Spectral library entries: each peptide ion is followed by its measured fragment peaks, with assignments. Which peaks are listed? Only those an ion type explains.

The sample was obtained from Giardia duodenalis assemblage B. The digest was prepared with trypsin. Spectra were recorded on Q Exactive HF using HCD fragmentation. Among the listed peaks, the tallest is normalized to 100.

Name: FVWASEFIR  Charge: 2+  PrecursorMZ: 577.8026
84.045   11 "E-H2O immonium";
86.097   91 "L/I immonium";
102.055   9 "E immonium";
120.081   100 "F immonium";
159.092   55 "W immonium";
175.119   23 "y1";
219.149   45 "a2";
247.145   10 "b2";
435.271   4 "y3";
446.220   7 "y7-NH3++";
564.308   3 "y4";
651.346   17 "y5";
722.383   23 "y6";
908.462   36 "y7"
Estimated confidence: 0.99

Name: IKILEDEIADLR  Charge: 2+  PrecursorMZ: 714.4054
102.055   9 "E immonium";
175.119   24 "y1";
242.186   44 "b2";
288.203   100 "y2";
337.260   8 "b3-H2O";
355.270   35 "b3";
657.868   9 "y11++";
716.390   11 "y6";
831.418   24 "y7";
960.461   36 "y8";
1073.546   63 "y9";
1186.631   62 "y10"
Estimated confidence: 0.99

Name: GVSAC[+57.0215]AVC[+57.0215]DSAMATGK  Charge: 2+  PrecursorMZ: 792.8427
129.102   54 "a2";
130.086   6 "y1-NH3";
131.082   6 "int(SA-CO)";
133.043   29 "C(cam) immonium";
147.113   12 "y1";
157.097   29 "b2";
159.077   9 "int(SA)";
186.124   5 "y2-H2O";
187.108   7 "y2-NH3";
204.080   11 "int(AC[+57.0215]-CO)";
204.134   30 "y2";
226.119   41 "b3-H2O";
232.075   25 "int(AC[+57.0215])";
244.130   27 "b3";
287.173   7 "y3-H2O";
297.155   32 "b4-H2O";
301.098   5 "int(SAC[+57.0215]-H2O)";
303.114   10 "int(AC[+57.0215]A)";
305.182   53 "y3";
315.169   12 "b4";
319.107   12 "int(SAC[+57.0215])";
331.143   12 "int(C[+57.0215]AV)";
358.211   7 "y4-H2O";
390.144   16 "int(SAC[+57.0215]A)";
507.261   23 "y5";
528.223   11 "b6-H2O";
546.234   10 "b6";
578.299   8 "y6";
635.766   5 "y12++";
645.302   6 "b7";
665.330   22 "y7";
780.357   24 "y8";
922.373   11 "y9-H2O";
940.387   100 "y9";
1039.454   67 "y10";
1110.493   61 "y11";
1270.522   39 "y12";
1341.556   8 "y13";
1428.596   9 "y14"
Estimated confidence: 0.99

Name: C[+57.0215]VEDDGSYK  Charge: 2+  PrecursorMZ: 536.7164
84.045   2 "E-H2O immonium";
84.081   5 "K-NH3 immonium";
88.040   2 "D immonium";
102.055   3 "E immonium";
129.102   9 "y1-H2O";
130.086   5 "y1-NH3";
133.043   26 "a1";
136.076   8 "Y immonium";
145.060   3 "int(GS)";
147.113   10 "y1";
173.056   4 "int(DG)";
232.111   100 "a2";
260.107   15 "b2";
310.174   10 "y2";
389.148   2 "b3";
397.207   2 "y3";
436.218   2 "y4-H2O";
454.231   13 "y4";
527.707   4 "prec-H2O++";
569.257   12 "y5";
684.285   12 "y6";
795.315   12 "y7-H2O";
813.325   44 "y7";
912.392   5 "y8"
Estimated confidence: 0.99

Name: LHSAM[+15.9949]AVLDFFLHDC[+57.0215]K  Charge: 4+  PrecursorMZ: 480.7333
143.118   30 "int(AV-CO)";
147.113   26 "y1";
171.113   12 "int(AV)";
185.165   31 "int(VL-CO)";
201.124   28 "int(LD-CO)";
213.160   14 "int(VL)";
229.118   30 "int(LD)";
235.108   45 "int(DF-CO)";
251.151   41 "b2";
253.093   23 "int(HD)";
263.103   20 "int(DF)";
267.149   10 "int(FF-CO)";
278.630   37 "b5++";
295.142   15 "int(FF)";
307.143   82 "y2";
314.150   15 "b6++";
391.209   21 "b4-H2O";
409.220   31 "b4";
422.171   33 "y3";
483.730   33 "y7++";
523.257   13 "int(LDFF)";
541.239   28 "y8++";
556.253   37 "b5";
559.227   63 "y4";
597.785   35 "y9++";
599.295   12 "a6";
627.292   100 "b6";
672.313   43 "y5";
726.369   12 "b7";
819.379   34 "y6";
966.444   26 "y7";
1081.475   22 "y8"
Estimated confidence: 0.99